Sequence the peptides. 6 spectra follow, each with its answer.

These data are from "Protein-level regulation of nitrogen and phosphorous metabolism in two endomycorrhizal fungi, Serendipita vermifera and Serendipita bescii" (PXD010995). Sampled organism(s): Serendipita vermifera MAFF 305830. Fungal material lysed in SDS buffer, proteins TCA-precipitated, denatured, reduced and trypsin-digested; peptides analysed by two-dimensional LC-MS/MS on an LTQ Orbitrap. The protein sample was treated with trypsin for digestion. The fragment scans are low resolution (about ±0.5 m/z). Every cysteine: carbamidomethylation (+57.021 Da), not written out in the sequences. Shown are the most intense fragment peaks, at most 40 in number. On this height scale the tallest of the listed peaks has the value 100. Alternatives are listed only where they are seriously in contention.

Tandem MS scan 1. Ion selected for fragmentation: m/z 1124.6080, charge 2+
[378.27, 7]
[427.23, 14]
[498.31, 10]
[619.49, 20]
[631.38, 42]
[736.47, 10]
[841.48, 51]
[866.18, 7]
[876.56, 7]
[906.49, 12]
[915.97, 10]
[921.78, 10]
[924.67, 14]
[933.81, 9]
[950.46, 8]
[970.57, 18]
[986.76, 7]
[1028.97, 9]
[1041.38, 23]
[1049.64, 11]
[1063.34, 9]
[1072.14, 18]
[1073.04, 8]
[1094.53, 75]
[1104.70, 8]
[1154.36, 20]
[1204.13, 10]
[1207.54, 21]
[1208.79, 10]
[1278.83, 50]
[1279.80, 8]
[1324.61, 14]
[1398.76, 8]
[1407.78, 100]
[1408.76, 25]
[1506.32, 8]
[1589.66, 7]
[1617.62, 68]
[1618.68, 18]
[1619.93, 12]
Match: VHLVM[Oxidation]QSIGIIAEPIPEAEVS
Match confidence: probable, 90%
What each peak is: 631.38 y6, 841.48 y8, 906.49 b8-H2O, 924.67 b8, 970.57 y9, 1041.38 y10, 1072.14 b20++, 1094.53 b10, 1154.36 y11, 1207.54 b11, 1278.83 b12, 1279.80 b12 isotope, 1324.61 y13, 1407.78 b13, 1408.76 b13 isotope, 1617.62 b15, 1618.68 b15 isotope

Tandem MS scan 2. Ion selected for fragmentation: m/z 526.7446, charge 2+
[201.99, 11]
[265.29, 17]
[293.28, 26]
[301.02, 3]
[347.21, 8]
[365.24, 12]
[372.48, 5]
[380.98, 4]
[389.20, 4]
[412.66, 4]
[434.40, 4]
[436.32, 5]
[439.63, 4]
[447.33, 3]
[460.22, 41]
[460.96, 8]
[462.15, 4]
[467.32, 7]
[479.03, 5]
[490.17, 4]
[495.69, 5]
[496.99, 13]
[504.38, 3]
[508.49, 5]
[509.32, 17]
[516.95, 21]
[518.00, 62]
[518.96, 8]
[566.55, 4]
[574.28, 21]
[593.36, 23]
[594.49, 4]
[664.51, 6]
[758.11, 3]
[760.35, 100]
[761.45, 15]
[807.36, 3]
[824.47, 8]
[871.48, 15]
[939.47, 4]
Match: YEWNPSTR
Match confidence: probable, 90%
What each peak is: 265.29 a2, 293.28 b2, 460.22 y4, 479.03 b3, 518.00 precursor-H2O++, 574.28 y5, 593.36 b4, 594.49 b4 isotope, 760.35 y6, 761.45 y6 isotope, 871.48 y7-H2O

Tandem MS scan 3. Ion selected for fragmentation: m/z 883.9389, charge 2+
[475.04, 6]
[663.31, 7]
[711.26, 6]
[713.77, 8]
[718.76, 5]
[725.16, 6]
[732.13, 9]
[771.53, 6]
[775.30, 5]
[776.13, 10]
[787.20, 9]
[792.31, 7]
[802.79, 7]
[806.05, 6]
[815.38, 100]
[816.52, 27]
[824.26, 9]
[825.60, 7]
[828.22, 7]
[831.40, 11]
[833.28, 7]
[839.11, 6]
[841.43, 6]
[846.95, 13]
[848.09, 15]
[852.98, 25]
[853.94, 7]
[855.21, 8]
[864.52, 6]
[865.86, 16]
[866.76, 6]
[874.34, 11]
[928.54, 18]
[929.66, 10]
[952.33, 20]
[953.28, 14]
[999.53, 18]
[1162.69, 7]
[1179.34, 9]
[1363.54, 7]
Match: VQDDFYALPQSVQTR
Match confidence: probable, 90%
What each peak is: 815.38 y7, 816.52 y7 isotope, 928.54 y8, 929.66 y8 isotope, 952.33 b8, 953.28 b8 isotope, 999.53 y9, 1162.69 y10, 1363.54 b12

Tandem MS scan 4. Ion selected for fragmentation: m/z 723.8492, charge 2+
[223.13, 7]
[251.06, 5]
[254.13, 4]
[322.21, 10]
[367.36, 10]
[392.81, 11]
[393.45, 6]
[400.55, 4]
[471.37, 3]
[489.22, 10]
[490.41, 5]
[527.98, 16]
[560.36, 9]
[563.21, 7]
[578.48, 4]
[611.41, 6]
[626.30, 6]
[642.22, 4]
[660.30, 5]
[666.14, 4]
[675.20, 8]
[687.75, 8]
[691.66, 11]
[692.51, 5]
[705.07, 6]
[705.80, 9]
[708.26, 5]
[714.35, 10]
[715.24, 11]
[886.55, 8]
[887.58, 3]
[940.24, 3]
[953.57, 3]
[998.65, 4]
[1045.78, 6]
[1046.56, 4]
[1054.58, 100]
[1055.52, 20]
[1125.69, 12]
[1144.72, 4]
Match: SYAAPAYYAPSASK
Match confidence: secure, 99%
What each peak is: 223.13 a2, 251.06 b2, 322.21 b3, 393.45 b4, 471.37 y5-H2O, 489.22 y5, 527.98 y10++, 560.36 y6, 715.24 precursor-H2O++, 886.55 y8, 1054.58 y10, 1125.69 y11

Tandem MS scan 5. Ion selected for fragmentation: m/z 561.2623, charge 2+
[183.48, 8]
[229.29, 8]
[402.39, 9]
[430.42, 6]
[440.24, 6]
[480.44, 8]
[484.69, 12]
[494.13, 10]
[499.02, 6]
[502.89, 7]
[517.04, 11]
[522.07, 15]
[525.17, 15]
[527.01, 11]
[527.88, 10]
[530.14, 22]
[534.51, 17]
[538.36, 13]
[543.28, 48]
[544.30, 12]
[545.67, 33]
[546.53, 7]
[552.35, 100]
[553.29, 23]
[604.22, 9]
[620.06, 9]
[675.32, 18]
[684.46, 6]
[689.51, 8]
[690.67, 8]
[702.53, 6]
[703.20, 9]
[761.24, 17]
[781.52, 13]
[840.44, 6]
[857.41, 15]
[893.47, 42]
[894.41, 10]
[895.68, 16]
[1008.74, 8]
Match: LDGM[Oxidation]TWHFV
Match confidence: secure, 98%
What each peak is: 229.29 b2, 402.39 y3, 502.89 b8++, 534.51 b5, 552.35 precursor-H2O++, 689.51 y5, 702.53 b6-H2O, 840.44 b7-NH3, 857.41 b7, 893.47 y7, 894.41 y7 isotope, 1008.74 y8

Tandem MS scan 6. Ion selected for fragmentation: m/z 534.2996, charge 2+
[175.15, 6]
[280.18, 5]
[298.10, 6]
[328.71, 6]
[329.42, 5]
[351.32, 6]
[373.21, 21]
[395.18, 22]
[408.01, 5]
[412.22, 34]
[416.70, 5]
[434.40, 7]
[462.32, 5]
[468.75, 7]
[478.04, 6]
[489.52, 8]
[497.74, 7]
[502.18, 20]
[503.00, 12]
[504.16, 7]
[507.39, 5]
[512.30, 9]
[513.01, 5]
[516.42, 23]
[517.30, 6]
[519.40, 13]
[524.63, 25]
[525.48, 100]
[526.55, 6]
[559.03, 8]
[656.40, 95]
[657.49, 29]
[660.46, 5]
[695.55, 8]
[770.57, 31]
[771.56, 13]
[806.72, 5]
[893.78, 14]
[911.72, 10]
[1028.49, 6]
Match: SPLNPSVPTR
Match confidence: secure, 98%
What each peak is: 175.15 y1, 298.10 b3, 328.71 y6++, 373.21 y3, 395.18 b4-NH3, 412.22 b4, 525.48 precursor-H2O++, 656.40 y6, 657.49 y6 isotope, 695.55 b7, 770.57 y7, 771.56 y7 isotope